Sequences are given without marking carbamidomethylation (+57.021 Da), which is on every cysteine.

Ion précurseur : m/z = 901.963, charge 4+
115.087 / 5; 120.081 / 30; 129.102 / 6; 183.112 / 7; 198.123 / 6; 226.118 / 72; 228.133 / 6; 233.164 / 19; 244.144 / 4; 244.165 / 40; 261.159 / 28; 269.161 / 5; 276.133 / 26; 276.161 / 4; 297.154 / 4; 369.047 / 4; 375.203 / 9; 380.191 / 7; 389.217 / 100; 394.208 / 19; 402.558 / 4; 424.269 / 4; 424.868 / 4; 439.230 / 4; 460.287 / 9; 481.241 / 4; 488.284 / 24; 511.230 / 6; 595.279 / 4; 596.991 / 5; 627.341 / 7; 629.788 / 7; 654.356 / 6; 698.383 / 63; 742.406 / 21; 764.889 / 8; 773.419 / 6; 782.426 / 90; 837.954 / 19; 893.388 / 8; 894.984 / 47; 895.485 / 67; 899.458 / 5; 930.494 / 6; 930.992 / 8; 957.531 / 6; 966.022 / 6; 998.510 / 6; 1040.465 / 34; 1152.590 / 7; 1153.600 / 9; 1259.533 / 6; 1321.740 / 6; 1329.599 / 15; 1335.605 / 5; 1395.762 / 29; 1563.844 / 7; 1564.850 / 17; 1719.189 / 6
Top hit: IFQVPPGQMPNGNFFAAPQPAPGAAAASKPNSTVPK [90%]
Modifications: none; Bond coverage: 12 of 35; Source protein: DnaJ homolog subfamily C member 14 (DNAJC14, Q6Y2X3); Organism: Homo sapiens; Residues the ladder does not order: I1-F2, P5-M9, P10-F15, P18-Q19, P20-A21, P22-A27, S28-K29, P30-V34, P35-K36
Fragment annotation: y2 = 244.165, y7 = 742.406, y9 = 957.531, y15 = 1395.762, y15^2+ = 698.383, y17 = 1563.844, y17^2+ = 782.426, y19^2+ = 894.984, y19^3+ = 596.991, y20^2+ = 930.494, y21^2+ = 966.022, b2 = 261.159, b3 = 389.217, b4 = 488.284, b9 = 998.510, y1-18 = 129.102, y6-18 = 627.341, y17-18^2+ = 773.419, y18-17^2+ = 837.954, a2 = 233.164, int. PQ-28 = 198.123, int. PQ = 226.118, int. QV = 228.133, int. FQ = 276.133, int. APQ = 297.154, int. FQV = 375.203, int. PPGQ = 380.191, int. APQP = 394.208, int. PGAAAA = 439.230, int. PPGQM = 511.230, Imm-F = 120.081, y19^2+ isotope = 895.485, y20^2+ isotope = 930.992

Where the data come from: The sample analysed here came from Homo sapiens. For digestion, trypsin was used. Which fragmentation method? HCD.